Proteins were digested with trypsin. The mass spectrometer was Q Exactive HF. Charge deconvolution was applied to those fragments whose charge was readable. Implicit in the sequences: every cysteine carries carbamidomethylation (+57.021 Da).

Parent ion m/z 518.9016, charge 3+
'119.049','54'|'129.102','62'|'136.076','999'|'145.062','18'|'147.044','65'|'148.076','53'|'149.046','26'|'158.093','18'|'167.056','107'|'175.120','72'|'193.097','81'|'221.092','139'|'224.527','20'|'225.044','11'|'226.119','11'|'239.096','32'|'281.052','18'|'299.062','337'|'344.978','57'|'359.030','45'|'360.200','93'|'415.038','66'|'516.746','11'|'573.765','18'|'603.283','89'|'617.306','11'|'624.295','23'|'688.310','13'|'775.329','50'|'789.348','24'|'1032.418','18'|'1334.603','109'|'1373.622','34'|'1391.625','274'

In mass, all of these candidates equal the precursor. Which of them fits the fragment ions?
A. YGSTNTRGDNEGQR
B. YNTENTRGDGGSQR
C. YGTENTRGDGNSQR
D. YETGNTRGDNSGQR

Answer: A
A count of matched b and y ions gives 10 for A, 2 for B, 4 for C and 3 for D.

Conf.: high
Fragment ions:
Y immonium 136.08
internal GS 145.06
y1-17 158.09
y1 175.12
a2 193.10
b2 221.09
y3 360.20
y9^2 516.75
y10^2 573.77
y5 603.28
y11^2 624.30
y7 775.33
y12 1334.60
y13-18 1373.62
y13 1391.63